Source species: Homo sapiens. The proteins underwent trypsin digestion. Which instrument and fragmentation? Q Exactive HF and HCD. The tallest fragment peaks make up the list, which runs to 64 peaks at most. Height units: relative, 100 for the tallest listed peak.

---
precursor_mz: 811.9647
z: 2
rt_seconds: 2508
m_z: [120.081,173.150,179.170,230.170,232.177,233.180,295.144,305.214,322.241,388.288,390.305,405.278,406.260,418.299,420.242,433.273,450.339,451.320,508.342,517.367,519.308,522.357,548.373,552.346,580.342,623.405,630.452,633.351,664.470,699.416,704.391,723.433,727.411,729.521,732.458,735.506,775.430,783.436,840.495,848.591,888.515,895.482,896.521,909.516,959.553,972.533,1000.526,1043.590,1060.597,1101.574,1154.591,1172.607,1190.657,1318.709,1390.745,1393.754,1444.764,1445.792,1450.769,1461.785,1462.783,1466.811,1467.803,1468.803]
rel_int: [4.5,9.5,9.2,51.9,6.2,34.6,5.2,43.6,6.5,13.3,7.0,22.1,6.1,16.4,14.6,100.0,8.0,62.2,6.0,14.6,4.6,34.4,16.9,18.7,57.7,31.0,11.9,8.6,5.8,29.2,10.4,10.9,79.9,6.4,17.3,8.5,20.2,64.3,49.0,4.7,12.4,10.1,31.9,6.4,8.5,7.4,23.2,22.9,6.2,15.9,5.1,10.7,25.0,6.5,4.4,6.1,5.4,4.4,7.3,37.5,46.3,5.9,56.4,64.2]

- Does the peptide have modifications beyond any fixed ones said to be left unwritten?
  Yes - a TMTpro tag on the N-terminus, carbamidomethylation on C5 and a TMTpro tag on K8.

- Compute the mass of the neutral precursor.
  Taking the proton mass 1.00728 off the m/z and then multiplying by 2 gives 1621.915 Da.

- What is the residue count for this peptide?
  A total of 8 residues.

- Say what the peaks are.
  451.320,y1 +K[TMTpro]
522.357,y2 +A
623.405,y3 +T
783.436,y4 +C[Carbamidomethyl]
896.521,y5 +I
1043.590,y6 +F
1190.657,y7 +F
433.273,b1 +[TMTpro]-Q
580.342,b2 +F
727.411,b3 +F
840.495,b4 +I
1000.526,b5 +C[Carbamidomethyl]
1101.574,b6 +T
1172.607,b7 +A
1154.591,b7-18
405.278,a1
552.346,a2
699.416,a3
972.533,a5
295.144,int(FF)
120.081,F immonium
305.214,whole tag

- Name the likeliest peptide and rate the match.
  [TMTpro]-QFFIC[Carbamidomethyl]TAK[TMTpro]
Confidence in the match: 0.99
Also possible: n/a

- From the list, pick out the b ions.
  b1, b2, b3, b4, b5, b6 and b7.

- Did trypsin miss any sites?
  None were missed.

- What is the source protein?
  Peptidyl-prolyl cis-trans isomerase A-like 4G (PPIAL4G, P0DN37), residues 111 to 118; it is shared, with other genes numbering 2.

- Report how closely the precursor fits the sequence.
  The m/z should be 811.9646 in theory, so the error is +0.1 ppm.